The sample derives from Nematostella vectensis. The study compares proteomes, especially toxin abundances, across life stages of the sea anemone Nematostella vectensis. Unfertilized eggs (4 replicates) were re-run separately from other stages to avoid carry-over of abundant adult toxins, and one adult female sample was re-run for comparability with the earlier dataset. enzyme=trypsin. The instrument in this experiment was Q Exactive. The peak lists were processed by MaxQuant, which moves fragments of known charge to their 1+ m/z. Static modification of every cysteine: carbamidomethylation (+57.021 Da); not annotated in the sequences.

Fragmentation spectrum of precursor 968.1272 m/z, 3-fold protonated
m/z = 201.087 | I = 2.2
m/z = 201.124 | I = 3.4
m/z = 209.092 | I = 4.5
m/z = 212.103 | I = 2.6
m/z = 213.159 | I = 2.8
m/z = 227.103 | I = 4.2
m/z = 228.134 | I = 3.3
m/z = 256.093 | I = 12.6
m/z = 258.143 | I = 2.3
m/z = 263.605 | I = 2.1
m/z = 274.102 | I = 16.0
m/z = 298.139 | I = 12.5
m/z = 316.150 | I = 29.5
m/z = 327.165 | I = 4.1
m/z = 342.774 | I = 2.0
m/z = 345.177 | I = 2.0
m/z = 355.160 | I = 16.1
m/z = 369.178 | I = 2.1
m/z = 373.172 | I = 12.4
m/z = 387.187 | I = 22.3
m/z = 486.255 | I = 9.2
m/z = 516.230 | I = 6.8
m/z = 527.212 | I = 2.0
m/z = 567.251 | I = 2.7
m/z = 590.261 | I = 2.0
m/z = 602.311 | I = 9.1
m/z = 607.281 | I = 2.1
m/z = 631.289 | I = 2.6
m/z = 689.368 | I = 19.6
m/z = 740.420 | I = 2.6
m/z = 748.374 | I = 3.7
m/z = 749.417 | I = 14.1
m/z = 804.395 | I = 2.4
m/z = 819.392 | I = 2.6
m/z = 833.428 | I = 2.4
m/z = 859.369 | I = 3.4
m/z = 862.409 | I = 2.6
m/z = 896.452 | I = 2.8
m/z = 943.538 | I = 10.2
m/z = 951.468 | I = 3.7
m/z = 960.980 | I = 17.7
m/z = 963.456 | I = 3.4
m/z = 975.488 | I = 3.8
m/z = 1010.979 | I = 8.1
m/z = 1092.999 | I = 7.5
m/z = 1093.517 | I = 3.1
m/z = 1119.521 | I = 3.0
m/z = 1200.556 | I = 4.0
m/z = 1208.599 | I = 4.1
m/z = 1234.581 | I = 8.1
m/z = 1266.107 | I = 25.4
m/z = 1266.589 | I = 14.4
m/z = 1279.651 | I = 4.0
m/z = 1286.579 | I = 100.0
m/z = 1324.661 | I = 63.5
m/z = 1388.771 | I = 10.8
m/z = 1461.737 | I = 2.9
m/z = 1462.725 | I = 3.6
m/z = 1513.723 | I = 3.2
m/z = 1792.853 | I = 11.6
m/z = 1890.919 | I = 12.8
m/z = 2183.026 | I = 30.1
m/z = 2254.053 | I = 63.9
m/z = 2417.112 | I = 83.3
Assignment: GDTVLYAYEVSNEHPYLFDLTHYR
Posterior probability: 90%
Modifications: none; Molecular formula: C134H188N32O41; Calculated monoisotopic mass: 2901.3610 Da; Precursor mass error: -0.4 ppm; Intensity explained: 54%; Backbone bonds with an ion: 11 of 23; Precursor neutral mass: 2901.360 Da; Order not shown by the fragments: G1-T3, Y8-E9, V10-E13, P15-L17, L20-R24
Fragment ions: 689.37 is y5, 804.40 is y6, 951.47 is y7, 1324.66 is y10, 1461.74 is y11, 1890.92 is y15, 2183.03 is y17, 2254.05 is y18, 2417.11 is y19, 274.10 is b3, 373.17 is b4, 486.26 is b5, 1200.56 is y19-NH3(2+), 256.09 is b3-H2O, 355.16 is b4-H2O, 1093.52 is b10-H2O, 345.18 is a4, 201.12 is internal TV, 213.16 is internal VL, 298.14 is internal DTV-H2O, 316.15 is internal DTV, 527.21 is internal YAYE